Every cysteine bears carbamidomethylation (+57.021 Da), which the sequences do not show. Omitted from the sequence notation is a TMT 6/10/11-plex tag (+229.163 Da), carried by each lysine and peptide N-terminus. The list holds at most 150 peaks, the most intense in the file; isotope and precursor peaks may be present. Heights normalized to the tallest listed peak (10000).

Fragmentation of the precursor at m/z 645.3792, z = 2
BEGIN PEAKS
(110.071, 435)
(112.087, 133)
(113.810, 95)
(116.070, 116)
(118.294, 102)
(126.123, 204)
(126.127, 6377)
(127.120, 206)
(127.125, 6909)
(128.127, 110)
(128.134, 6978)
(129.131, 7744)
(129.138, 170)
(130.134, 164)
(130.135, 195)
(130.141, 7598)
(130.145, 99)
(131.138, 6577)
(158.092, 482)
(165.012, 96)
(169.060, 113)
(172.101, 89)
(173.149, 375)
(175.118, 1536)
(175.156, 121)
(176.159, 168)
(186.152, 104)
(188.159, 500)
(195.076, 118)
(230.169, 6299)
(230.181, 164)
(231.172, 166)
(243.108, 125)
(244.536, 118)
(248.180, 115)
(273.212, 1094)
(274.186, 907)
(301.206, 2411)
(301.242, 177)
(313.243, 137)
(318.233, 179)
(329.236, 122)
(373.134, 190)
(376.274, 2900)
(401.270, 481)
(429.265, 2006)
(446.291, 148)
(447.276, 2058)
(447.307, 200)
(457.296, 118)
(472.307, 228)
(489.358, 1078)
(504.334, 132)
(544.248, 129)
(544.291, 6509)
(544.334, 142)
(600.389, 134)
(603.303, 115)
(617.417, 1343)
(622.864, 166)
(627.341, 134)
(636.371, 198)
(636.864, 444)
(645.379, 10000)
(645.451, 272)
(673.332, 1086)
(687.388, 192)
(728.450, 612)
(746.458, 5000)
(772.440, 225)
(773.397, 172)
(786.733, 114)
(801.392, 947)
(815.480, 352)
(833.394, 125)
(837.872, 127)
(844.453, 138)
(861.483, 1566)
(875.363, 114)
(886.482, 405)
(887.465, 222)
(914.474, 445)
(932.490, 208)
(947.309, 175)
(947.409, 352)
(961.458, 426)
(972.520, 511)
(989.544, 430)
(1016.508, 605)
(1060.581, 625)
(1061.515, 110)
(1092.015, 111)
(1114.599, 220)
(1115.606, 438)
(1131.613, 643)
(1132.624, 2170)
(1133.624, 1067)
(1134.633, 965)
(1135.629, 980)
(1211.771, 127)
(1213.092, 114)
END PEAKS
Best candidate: AQN(+0.98)EQLK
Probability: 0.99
Not ruled out: nothing close
Mods: deamidation on N3
Elemental formula: C50[13C]8H98N12[15N]2O18
Precursor error: +3.6 ppm
Cleavages seen: 6 of 6
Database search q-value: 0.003
Matched peaks: 376.274 y1, 489.358 y2, 617.417 y3, 746.458 y4, 861.483 y5, 989.544 y6, 301.206 b1, 429.265 b2, 544.291 b3, 673.332 b4, 801.392 b5, 914.474 b6, 600.389 y3-NH3, 728.450 y4-H2O, 844.453 y5-NH3, 972.520 y6-NH3, 273.212 a1, 401.270 a2, 773.397 a5, 886.482 a6, 636.371 parent-H2O++, 636.864 parent-NH3++, 645.379 parent++, 373.134 internal QN(+0.98)E, 230.169 tag ion, 126.123 reporter, 126.127 reporter, 127.120 reporter, 127.125 reporter, 128.127 reporter, 128.134 reporter, 129.131 reporter, 129.138 reporter, 130.134 reporter, 130.135 reporter, 130.141 reporter, 130.145 reporter, 131.138 reporter, 231.172 tag ion isotope

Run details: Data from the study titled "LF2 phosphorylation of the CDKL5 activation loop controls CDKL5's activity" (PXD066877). The material is from Chlamydomonas reinhardtii. Conditions of this sample: method: TMT 6-plex, Q Exactive Plus. Digestion enzyme: trypsin. Precursor fragmentation: HCD.